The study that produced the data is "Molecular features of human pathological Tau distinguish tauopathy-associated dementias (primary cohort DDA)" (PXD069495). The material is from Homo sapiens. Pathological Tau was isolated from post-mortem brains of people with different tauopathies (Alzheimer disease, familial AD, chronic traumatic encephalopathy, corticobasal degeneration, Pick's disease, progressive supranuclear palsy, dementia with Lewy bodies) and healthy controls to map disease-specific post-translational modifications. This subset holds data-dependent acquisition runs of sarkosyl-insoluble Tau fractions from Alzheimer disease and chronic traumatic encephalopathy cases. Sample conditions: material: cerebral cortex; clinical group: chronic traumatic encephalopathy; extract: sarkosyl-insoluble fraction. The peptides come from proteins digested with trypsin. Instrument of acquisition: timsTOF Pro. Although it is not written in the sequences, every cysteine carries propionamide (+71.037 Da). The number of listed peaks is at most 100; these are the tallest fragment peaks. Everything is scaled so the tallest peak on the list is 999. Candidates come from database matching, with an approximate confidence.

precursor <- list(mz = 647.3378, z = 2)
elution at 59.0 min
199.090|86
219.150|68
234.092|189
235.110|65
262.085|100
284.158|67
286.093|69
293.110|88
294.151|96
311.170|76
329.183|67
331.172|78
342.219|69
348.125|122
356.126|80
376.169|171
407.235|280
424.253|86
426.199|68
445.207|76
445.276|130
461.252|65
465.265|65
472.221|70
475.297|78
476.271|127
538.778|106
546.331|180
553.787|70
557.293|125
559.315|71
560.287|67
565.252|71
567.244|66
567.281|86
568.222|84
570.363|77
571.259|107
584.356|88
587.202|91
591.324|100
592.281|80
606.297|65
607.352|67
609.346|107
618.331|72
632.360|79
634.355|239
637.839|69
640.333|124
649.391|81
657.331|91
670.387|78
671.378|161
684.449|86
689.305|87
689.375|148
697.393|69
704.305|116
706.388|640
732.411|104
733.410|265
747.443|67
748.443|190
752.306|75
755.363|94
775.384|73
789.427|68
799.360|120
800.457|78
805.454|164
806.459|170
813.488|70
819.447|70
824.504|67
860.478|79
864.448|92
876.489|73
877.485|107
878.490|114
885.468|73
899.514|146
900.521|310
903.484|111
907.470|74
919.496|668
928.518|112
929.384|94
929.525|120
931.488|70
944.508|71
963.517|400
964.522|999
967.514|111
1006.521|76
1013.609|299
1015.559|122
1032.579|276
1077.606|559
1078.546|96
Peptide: SCLNVFNNLAK, probability 99%
Mods: only the fixed ones | Theoretical neutral mass: 1292.6547 Da | Precursor error: +4.9 ppm | Matched intensity: 20% | Bonds covered: 6 of 10 | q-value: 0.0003 | Source protein: Intermembrane lipid transfer protein VPS13C (VPS13C, Q709C8) | Observed mass: 1292.661 Da | Order not shown by the fragments: S1-C2, N8-K11
Assigned peaks:
| m/z | ion |
|---|---|
| 445.276 | y4 |
| 559.315 | y5 +N |
| 706.388 | y6 +F |
| 805.454 | y7 +V |
| 919.496 | y8 +N |
| 1032.579 | y9 +L |
| 262.085 | b2 +SC |
| 1015.559 | y9-NH3 |
| 571.259 | b5-NH3 |
| 234.092 | a2 |
| 806.459 | y7 M+1 |
Likely co-fragmented peptide: SQISELNLLM[+15.9949]K/2 at m/z 646.35, with b3 329.183, y5 634.355, y6 747.443, y7 876.489, b8 885.468, y8 963.517